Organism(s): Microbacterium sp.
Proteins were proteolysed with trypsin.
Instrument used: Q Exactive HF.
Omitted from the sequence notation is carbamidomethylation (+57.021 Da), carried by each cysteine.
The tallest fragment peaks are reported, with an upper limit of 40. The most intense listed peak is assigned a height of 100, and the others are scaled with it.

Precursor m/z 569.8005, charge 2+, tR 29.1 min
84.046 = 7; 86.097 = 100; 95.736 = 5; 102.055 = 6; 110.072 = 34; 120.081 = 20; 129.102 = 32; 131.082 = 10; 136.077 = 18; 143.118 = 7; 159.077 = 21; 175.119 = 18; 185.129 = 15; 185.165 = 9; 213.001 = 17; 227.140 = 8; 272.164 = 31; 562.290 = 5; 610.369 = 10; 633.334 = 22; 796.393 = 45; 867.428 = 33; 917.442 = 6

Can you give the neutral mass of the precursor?
Multiplying (m/z − 1.00728) by 2 gives a neutral mass of 1137.586 Da.

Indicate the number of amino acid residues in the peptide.
It contains 11 residues.

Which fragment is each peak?
imm(L/I) = 86.097, a(2) = 131.082, imm(Y) = 136.077, b(2) = 159.077, y(1) = 175.119, AL internal = 185.129, b(3) = 272.164, y(5) = 562.290, y(6) = 633.334, y(7) = 796.393, y(8) = 867.428

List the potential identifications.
{"SALAYANVSSR": 0.90}

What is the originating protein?
non-specific protein-tyrosine kinase (F6W70_12350, A0AAD3ZXN1, Microbacterium maritypicum), residues 255 to 265; the same sequence is also encoded elsewhere (other genes: 2).

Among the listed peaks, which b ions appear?
b2 and b3.